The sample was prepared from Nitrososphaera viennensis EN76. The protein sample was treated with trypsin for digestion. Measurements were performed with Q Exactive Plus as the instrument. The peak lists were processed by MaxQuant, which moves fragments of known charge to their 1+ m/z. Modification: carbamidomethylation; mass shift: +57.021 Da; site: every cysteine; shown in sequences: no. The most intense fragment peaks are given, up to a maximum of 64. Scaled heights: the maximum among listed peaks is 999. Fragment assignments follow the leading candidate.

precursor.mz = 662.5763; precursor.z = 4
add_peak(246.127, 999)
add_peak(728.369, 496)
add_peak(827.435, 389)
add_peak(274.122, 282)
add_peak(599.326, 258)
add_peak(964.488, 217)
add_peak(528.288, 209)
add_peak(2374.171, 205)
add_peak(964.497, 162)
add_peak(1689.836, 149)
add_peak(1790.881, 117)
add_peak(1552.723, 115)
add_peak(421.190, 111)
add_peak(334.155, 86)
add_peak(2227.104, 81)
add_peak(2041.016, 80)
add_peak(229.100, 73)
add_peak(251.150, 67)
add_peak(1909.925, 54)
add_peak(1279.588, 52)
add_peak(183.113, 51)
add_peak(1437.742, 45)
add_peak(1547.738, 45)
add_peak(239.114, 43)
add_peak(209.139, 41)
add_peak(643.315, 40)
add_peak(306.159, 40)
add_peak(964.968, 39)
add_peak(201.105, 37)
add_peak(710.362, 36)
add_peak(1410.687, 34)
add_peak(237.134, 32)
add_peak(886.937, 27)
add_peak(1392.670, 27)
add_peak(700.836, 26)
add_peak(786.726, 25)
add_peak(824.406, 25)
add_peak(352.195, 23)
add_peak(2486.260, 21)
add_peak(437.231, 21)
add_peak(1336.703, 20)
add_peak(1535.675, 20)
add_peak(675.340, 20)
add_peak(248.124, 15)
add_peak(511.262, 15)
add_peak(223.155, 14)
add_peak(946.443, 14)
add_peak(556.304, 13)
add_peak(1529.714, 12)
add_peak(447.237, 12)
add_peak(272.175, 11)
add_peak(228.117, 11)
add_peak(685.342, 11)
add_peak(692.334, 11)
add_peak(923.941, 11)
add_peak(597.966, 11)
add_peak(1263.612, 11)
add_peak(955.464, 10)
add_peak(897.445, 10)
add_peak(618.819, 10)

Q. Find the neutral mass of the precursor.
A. Subtract 1.00728 from the m/z and multiply the result by 4: 2646.276 Da.

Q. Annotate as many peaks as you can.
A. [(528.288, "y4"), (599.326, "y5 +A"), (728.369, "y6 +E"), (827.435, "y7 +V"), (964.497, "y8 +H"), (1336.703, "y12"), (1437.742, "y13 +T"), (1689.836, "y15 +HD"), (1790.881, "y16 +T"), (643.315, "y17(3+) +H"), (2041.016, "y18 +L"), (2227.104, "y19 +W"), (2374.171, "y20 +F"), (274.122, "b2 +CL"), (421.190, "b3 +F"), (511.262, "y4-NH3"), (710.362, "y6-H2O"), (886.937, "y16-H2O(2+)"), (1909.925, "y17-H2O"), (955.464, "y17-H2O(2+)"), (246.127, "a2"), (209.139, "int(HV-CO)"), (223.155, "int(LH-CO)"), (237.134, "int(HV)"), (239.114, "int(HT)"), (251.150, "int(LH)"), (306.159, "int(FW-CO)"), (334.155, "int(FW)"), (352.195, "int(LHT)"), (437.231, "int(WLH)"), (447.237, "int(LFW)")]

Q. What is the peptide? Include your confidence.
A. CLFWLHTHDTTGTIHVEAPQQR
ID confidence: confident